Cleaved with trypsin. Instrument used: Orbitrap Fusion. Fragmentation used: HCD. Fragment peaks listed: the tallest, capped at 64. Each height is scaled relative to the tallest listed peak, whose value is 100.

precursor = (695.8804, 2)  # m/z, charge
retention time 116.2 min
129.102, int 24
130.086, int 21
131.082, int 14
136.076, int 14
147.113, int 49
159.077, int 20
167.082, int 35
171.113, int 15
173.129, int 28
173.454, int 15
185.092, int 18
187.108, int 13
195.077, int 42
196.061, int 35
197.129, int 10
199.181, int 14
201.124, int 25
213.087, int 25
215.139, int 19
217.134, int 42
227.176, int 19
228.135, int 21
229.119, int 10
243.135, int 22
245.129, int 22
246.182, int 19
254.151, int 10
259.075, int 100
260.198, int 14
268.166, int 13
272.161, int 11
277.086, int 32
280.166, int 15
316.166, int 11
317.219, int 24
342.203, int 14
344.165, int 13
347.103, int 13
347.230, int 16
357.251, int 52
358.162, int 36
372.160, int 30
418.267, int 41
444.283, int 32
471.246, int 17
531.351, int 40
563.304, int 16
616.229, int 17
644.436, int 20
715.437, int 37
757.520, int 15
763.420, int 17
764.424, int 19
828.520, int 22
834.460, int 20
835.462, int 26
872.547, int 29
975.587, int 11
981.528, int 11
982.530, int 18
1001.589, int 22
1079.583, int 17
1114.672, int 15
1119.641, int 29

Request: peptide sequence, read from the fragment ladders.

Precursor: m/z 695.8804; charge: 2+; neutral mass: 1389.746 Da.

y ladder (C-terminus first), start = water + proton (19.018):
y1 147.113: +128.095 = K
y2 246.182: +99.069 = V
y3 317.219: +71.037 = A
y4 418.267: +101.048 = T
y5 531.351: +113.084 = L/I
y6 644.436: +113.085 = L/I
y7 757.520: +113.084 = L/I
y8 872.547: +115.027 = D
y9 1001.589: +129.042 = E
y10 1114.672: +113.083 = L/I
From the last y ion to the whole peptide (MH+): 276.08 = a gap consistent with E + M(+15.99)

That gives [276.08]LEDLLLTAVK; these steps do not settle the rest. Each L may be isoleucine.

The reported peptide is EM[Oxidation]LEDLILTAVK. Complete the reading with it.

276.08: EM[Oxidation], 276.078 by calculation
Calculated mass 1389.743 Da; observed 1389.746 Da.

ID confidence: 0.99
Annotation:
- 147.11: y1
- 246.18: y2
- 317.22: y3
- 418.27: y4
- 531.35: y5
- 644.44: y6
- 757.52: y7
- 872.55: y8
- 1001.59: y9
- 1114.67: y10
- 277.09: b2
- 129.10: y1-H2O
- 130.09: y1-NH3
- 213.09: b2-CH4SO
- 259.08: b2-H2O
- 372.16: b3-H2O
- 616.23: b5-H2O
- 254.15: TAV-H2O internal
- 272.16: TAV internal
- 342.20: DLI internal
- 358.16: LED internal
- 471.25: LEDL internal